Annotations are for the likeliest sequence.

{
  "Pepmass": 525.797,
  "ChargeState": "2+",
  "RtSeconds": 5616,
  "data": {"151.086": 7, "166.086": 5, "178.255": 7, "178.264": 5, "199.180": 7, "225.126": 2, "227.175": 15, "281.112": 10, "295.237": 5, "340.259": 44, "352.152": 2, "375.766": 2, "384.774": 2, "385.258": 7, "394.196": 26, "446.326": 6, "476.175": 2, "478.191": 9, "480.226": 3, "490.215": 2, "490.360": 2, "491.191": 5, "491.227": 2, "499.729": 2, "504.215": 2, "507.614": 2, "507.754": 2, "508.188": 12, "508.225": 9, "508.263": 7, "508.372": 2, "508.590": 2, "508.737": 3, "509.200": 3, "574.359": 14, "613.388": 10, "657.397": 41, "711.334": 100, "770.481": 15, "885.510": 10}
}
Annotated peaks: 166.086 is y1 | 281.112 is y2 | 394.196 is y3 | 711.334 is y6 | 227.175 is b2 | 340.259 is b3 | 657.397 is b6 | 770.481 is b7 | 885.510 is b8 | 199.180 is a2
Peptide call: LILPGYIDF (confident)
PTMs: none
Theoretical neutral mass: 1049.5797 Da
Matched intensity: 66%
Backbone bonds with an ion: 5 of 8
From protein: Inosine-5'-monophosphate dehydrogenase 2 (IMPDH2, P12268)
Protein positions: 36-44
Protein's organism: Homo sapiens
Precursor neutral mass: 1049.579 Da

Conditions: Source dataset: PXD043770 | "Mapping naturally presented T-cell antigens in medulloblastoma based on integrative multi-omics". Organism of origin: Homo sapiens. Sample conditions: material: brain tumor tissue; clinical group: medulloblastoma; extract: HLA class I immunoprecipitation (W6/32). Prep note: protease digestion skipped. Mass spectrometer: Orbitrap Fusion Lumos. Fragmentation method: CID.